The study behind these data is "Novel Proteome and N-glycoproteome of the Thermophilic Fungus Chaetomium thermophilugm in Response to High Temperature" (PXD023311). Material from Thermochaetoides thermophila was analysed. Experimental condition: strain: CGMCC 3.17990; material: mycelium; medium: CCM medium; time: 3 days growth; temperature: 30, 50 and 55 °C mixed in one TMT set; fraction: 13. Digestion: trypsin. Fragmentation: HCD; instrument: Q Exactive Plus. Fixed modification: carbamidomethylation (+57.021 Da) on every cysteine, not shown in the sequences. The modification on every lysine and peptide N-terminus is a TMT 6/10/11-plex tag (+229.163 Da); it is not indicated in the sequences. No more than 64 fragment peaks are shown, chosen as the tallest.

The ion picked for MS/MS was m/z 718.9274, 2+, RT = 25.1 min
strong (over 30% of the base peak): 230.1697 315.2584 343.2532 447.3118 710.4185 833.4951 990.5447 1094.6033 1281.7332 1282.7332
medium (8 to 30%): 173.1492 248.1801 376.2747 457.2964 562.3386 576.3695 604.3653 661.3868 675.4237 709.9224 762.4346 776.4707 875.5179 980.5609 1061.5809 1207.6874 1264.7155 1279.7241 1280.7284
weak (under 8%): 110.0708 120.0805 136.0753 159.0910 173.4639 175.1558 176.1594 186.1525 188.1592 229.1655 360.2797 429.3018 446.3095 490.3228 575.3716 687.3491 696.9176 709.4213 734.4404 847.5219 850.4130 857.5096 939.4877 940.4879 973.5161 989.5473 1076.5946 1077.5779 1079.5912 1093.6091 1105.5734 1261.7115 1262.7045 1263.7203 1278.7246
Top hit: INFGTIDAK
Confidence: secure, 99%
Modified residues: only the fixed ones | Molecular formula: C60[13C]8H111N13[15N]2O18 | Calculated mass: 1435.8441 Da | Precursor error: -2.7 ppm | Backbone bonds with an ion: 8 of 8 | From protein: Protein disulfide-isomerase (CTHT_0067360, G0SGS2) | Protein positions: 277-285 | Organism: Chaetomium thermophilum | Order not fixed by the main ion series: none
Peak annotations:
120.0805 → Imm-F
230.1697 → tag ion
315.2584 → a(1)
343.2532 → b(1)
376.2747 → y(1)
429.3018 → a(2)
447.3118 → y(2)
457.2964 → b(2)
562.3386 → y(3)
576.3695 → a(3)
604.3653 → b(3)
661.3868 → b(4)
675.4237 → y(4)
709.9224 → parent-H2O^2
710.4185 → parent-NH3^2
734.4404 → a(5)
762.4346 → b(5)
776.4707 → y(5)
833.4951 → y(6)
847.5219 → a(6)
857.5096 → b(6)-H2O
875.5179 → b(6)
973.5161 → b(7)-NH3
980.5609 → y(7)
990.5447 → b(7)
1061.5809 → b(8)
1076.5946 → y(8)-H2O
1077.5779 → y(8)-NH3
1094.6033 → y(8)